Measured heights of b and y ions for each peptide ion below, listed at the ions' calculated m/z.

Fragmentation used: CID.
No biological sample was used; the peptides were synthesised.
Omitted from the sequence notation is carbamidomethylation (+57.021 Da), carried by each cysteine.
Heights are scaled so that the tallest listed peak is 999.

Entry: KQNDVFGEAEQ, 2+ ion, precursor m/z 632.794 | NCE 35
257.16/52 b2
276.12/103 y2
293.15/34 b5^2
347.16/207 y3
371.20/103 b3
395.20/34 b7^2
459.72/86 b8^2
476.20/138 y4
486.23/740 b4
495.24/138 b9^2
533.22/413 y5
559.76/913 b10^2
585.30/620 b5
680.29/603 y6
732.37/637 b6
779.36/155 y7
789.39/241 b7
894.38/155 y8
918.43/620 b8
989.47/431 b9
1008.43/121 y9
1118.51/999 b10
1136.49/86 y10

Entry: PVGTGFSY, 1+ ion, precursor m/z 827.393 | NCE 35
254.15/34 b3
269.11/68 y2
355.20/159 b4
412.22/102 b5
416.18/68 y3
473.20/34 y4
559.29/999 b6
574.25/170 y5
631.27/772 y6
646.32/477 b7
730.34/170 y7

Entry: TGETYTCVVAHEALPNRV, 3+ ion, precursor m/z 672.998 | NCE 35
243.15/20 y4^2
288.12/70 b3
389.17/70 b4
468.26/80 y8^2
485.28/360 y4
503.78/90 y9^2
552.23/80 b5
553.31/120 y10^2
598.37/110 y5
602.84/90 y11^2
610.27/30 b11^2
653.28/30 b6
682.86/160 y12^2
710.31/140 b13^2
733.38/769 y13^2
766.86/180 b14^2
798.45/50 y7
813.31/10 b7
814.91/689 y14^2
865.44/999 y15^2
912.38/30 b8
929.96/310 y16^2
935.51/20 y8
950.45/30 b17^2
958.47/130 y17^2
1006.54/10 y9
1011.45/10 b9

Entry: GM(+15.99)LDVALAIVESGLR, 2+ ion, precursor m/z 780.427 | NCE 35
288.20/60 y2
318.15/30 b3
345.22/380 y3
432.26/539 y4
433.18/200 b4
514.81/20 y10^2
532.24/340 b5
561.30/709 y5
564.34/40 y11^2
603.28/240 b6
621.86/130 y12^2
660.37/779 y6
678.40/160 y13^2
716.36/480 b7
751.92/150 y14^2
773.45/290 y7
787.40/270 b8
844.49/749 y8
900.49/789 b9
957.57/430 y9
999.55/719 b10
1028.61/999 y10
1127.68/220 y11
1128.60/609 b11
1215.63/470 b12
1242.71/30 y12
1272.65/20 b13
1355.79/10 y13
1385.73/120 b14

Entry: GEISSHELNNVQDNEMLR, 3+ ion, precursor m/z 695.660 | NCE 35
288.20/40 y2
300.16/10 b3
387.19/10 b4
419.24/70 y3
427.21/10 b8^2
453.21/140 y7^2
484.23/30 b9^2
502.75/120 y8^2
541.25/270 b10^2
548.29/60 y4
559.77/60 y9^2
590.78/889 b11^2
611.28/20 b6
616.79/70 y10^2
654.81/210 b12^2
662.33/110 y5
673.33/50 y11^2
712.33/50 b13^2
740.32/20 b7
769.35/50 b14^2
777.36/330 y6
806.38/20 y13^2
833.87/50 b15^2
849.90/10 y14^2
853.41/80 b8
893.41/90 y15^2
899.39/40 b16^2
905.41/999 y7
949.95/60 y16^2
955.93/110 b17^2
967.45/70 b9
1004.48/50 y8
1081.49/100 b10
1118.53/20 y9
1180.56/110 b11

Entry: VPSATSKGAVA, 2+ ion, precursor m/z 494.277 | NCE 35
189.12/30 y2
197.13/60 b2
284.16/30 b3
317.18/20 y4
355.20/50 b4
364.70/10 b8^2
396.22/20 y9^2
400.22/70 b9^2
445.28/999 y5
449.75/400 b10^2
456.25/40 b5
532.31/50 y6
543.28/20 b6
633.36/120 y7
671.37/20 b7
704.39/60 y8
728.39/10 b8
791.43/210 y9
799.43/70 b9
888.48/30 y10
898.50/20 b10

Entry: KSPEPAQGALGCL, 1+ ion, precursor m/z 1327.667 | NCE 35
462.24/10 y4
590.30/30 y6
610.32/50 b6
718.36/70 y7
738.38/140 b7
795.40/40 b8
866.44/110 b9
886.45/999 y9
979.52/290 b10
1015.49/30 y10
1036.54/130 b11
1112.54/909 y11
1196.57/250 b12
1199.57/380 y12

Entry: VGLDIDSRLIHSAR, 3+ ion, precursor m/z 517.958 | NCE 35
157.10/10 b2
235.63/30 y4^2
270.18/20 b3
333.19/30 y3
385.21/70 b4
428.73/20 b8^2
470.25/539 y4
485.27/260 b9^2
498.29/30 b5
527.79/210 y9^2
541.81/20 b10^2
583.33/20 y5
584.33/170 y10^2
610.34/40 b11^2
613.32/40 b6
641.85/689 y11^2
689.38/20 b13^2
698.39/460 y12^2
726.90/999 y13^2
969.54/30 b9
1082.62/10 b10

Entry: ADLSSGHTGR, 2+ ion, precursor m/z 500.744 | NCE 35
175.12/80 y1
187.07/30 b2
232.14/80 y2
264.14/20 y5^2
300.16/60 b3
307.65/80 y6^2
333.19/170 y3
334.65/20 b7^2
351.17/230 y7^2
385.18/90 b8^2
387.19/130 b4
407.71/999 y8^2
413.69/150 b9^2
465.23/210 y9^2
470.25/180 y4
474.22/120 b5
527.27/270 y5
531.24/30 b6
614.30/619 y6
668.30/100 b7
701.33/619 y7
769.35/40 b8
814.42/60 y8
826.37/40 b9